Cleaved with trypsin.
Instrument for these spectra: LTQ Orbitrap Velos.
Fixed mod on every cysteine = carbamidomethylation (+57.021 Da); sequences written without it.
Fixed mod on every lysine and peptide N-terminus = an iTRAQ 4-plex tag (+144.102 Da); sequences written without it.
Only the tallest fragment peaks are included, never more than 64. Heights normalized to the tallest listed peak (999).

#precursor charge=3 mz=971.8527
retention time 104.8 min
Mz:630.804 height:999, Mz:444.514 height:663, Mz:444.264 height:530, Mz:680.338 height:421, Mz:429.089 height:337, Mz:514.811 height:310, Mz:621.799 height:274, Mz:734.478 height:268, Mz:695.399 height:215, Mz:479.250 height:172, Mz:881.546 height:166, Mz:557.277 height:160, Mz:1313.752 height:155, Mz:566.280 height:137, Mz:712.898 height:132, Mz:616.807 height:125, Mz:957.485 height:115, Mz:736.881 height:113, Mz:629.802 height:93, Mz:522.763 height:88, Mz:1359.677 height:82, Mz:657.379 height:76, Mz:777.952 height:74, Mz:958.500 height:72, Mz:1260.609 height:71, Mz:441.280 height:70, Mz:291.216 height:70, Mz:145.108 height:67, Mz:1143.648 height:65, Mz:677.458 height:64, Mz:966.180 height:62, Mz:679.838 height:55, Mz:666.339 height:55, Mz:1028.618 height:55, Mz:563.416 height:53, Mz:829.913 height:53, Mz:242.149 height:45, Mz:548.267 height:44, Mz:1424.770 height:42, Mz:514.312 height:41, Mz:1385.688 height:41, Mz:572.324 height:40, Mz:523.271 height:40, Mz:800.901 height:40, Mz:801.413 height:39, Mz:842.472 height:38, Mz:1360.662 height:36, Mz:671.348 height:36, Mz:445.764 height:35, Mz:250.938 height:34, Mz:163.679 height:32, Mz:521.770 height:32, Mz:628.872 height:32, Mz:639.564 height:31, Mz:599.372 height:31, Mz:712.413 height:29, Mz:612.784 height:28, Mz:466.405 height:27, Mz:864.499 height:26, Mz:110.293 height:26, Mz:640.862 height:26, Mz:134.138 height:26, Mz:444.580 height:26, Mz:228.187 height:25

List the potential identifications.
KYDFDSSEVLQGLDFFGNKK
Estimated probability: 99%

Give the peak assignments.
* 291.216 = y_1
* 563.416 = y_2
* 677.458 = y_3
* 734.478 = y_4
* 881.546 = y_5
* 441.280 = y_5 2+
* 1028.618 = y_6
* 514.811 = y_6 2+
* 1143.648 = y_7
* 572.324 = y_7 2+
* 628.872 = y_8 2+
* 1313.752 = y_9
* 657.379 = y_9 2+
* 777.952 = y_11 2+
* 695.399 = b_3
* 842.472 = b_4
* 957.485 = b_5
* 479.250 = b_5 2+
* 522.763 = b_6 2+
* 566.280 = b_7 2+
* 1260.609 = b_8
* 630.804 = b_8 2+
* 1359.677 = b_9
* 680.338 = b_9 2+
* 736.881 = b_10 2+
* 800.901 = b_11 2+
* 1424.770 = y_10-NH3
* 712.413 = y_10-H2O 2+
* 712.898 = y_10-NH3 2+
* 557.277 = b_7-H2O 2+
* 621.799 = b_8-H2O 2+
* 966.180 = parent-NH3 3+
* 242.149 = internal LQ
* 444.264 = internal GNK
* 145.108 = whole tag
* 523.271 = b_6 2+ iso1
* 801.413 = b_11 2+ iso1
* 958.500 = b_5 iso1
* 1360.662 = b_9 iso1

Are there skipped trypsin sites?
Number missed: 2, directly after K1 and K19.

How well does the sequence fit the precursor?
Calculated m/z 971.8542 implies an error of -1.5 ppm.

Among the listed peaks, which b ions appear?
b3, b4, b5, b6, b7, b8, b9, b10 and b11.